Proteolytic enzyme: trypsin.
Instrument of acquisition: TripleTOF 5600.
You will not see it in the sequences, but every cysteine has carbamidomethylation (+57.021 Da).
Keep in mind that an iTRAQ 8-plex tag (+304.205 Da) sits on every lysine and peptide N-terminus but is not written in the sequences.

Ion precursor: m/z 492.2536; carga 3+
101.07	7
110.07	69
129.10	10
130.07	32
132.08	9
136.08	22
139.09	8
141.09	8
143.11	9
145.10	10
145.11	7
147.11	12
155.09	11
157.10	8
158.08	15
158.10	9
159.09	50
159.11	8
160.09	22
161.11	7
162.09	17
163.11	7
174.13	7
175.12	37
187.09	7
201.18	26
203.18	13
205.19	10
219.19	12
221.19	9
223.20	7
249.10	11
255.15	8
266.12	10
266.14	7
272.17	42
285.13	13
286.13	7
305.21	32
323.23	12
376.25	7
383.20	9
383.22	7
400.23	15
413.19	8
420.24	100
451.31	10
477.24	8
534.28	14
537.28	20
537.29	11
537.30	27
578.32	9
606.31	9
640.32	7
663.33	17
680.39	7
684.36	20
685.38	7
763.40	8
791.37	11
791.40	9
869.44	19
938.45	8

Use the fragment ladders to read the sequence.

For the precursor at m/z 492.2536 in charge state 3+, the neutral mass is 1473.739 Da.

y series | from C-terminus | start H2O + H+ (19.018):
y1 175.12: +156.10 = R
y2 272.17: +97.05 = P
y3 400.23: +128.06 = Q
y4 537.29: +137.06 = H
y5 684.36: +147.07 = F
y7 869.44: +185.08 = tentatively A + N, or G + Q, order unknown
What is left from the last y ion to MH+: 605.31 = tentatively D + W, after taking off the terminal +304.21, order unknown

b ions: N-terminus first, starting mass one proton (1.007):
b1 420.24: +419.23 = D with the terminal +304.21
b2 606.31: +186.07 = W
b3 663.33: +57.02 = G
b4 791.40: +128.07 = Q
b5 938.45: +147.05 = F

Peptide match DWGQFHQPR; calc. mass 1473.742 Da.

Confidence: very strong, 99%
Ion assignments: 175.12 [y1]; 272.17 [y2]; 400.23 [y3]; 537.29 [y4]; 684.36 [y5]; 869.44 [y7]; 420.24 [b1]; 606.31 [b2]; 663.33 [b3]; 791.40 [b4]; 938.45 [b5]; 255.15 [y2-NH3]; 383.20 [y3-NH3]; 578.32 [a2]; 763.40 [a4]; 285.13 [int FH]; 413.19 [int QFH]; 110.07 [Imm-H]; 159.09 [Imm-W]; 305.21 [tag ion]